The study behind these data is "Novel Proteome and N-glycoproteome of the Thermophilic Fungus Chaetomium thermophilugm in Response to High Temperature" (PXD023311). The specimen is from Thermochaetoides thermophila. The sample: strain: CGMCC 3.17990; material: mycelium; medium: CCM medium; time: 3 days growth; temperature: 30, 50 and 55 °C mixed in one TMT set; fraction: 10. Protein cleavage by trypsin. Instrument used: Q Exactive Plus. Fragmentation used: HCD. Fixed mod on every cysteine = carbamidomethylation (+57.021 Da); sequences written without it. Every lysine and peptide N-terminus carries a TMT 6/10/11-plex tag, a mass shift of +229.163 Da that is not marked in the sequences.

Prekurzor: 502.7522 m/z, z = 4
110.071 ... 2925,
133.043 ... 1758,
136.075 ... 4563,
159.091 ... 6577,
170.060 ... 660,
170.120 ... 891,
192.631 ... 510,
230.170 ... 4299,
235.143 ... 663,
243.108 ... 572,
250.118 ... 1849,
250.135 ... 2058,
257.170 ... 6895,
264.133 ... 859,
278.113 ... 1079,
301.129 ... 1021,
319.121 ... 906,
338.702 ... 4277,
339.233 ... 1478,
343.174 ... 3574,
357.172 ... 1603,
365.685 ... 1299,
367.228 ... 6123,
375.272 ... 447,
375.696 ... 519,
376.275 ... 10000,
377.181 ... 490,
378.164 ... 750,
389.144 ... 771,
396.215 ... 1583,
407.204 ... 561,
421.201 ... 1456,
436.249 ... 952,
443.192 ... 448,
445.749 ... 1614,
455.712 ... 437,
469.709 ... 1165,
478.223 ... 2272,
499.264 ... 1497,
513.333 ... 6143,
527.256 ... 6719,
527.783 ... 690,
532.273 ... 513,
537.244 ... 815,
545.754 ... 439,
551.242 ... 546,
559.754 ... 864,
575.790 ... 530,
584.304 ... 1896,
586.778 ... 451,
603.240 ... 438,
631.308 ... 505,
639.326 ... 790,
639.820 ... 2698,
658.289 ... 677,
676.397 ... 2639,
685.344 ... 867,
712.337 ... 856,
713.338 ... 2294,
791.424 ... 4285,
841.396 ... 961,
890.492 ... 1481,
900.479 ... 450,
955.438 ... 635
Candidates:
1. HCWQNYVDYHK: almost certain
Calculated mass: 2006.9827 Da; Precursor mass error: -1.5 ppm; Share of listed intensity explained: 84%; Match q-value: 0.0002; Organism: Chaetomium thermophilum; Neutral mass: 2006.980 Da; Order not fixed by the main ion series: none
Fragment ions: 110.07 immonium H | 133.04 immonium C(cam) | 136.08 immonium Y | 159.09 immonium W | 230.17 tag ion | 243.11 QN internal | 250.12 NY-CO internal | 257.17 y2(2+) | 264.13 b2(2+) | 278.11 NY internal | 301.13 YH internal | 338.70 y3(2+) | 339.23 a1 | 357.17 b3(2+) | 367.23 b1 | 376.28 y1 | 377.18 NYV internal | 378.16 YVD internal | 396.22 y4(2+) | 421.20 b4(2+) | 445.75 y5(2+) | 469.71 b5-NH3(2+) | 478.22 b5(2+) | 499.26 a2 | 513.33 y2 | 527.26 b2 | 551.24 b6-NH3(2+) | 559.75 b6(2+) | 575.79 y7-NH3(2+) | 584.30 y7(2+) | 639.33 y8-H2O(2+) | 639.82 y8-NH3(2+) | 658.29 b8-NH3(2+) | 676.40 y3 | 685.34 a3 | 713.34 b3 | 791.42 y4 | 841.40 b4 | 890.49 y5 | 955.44 b5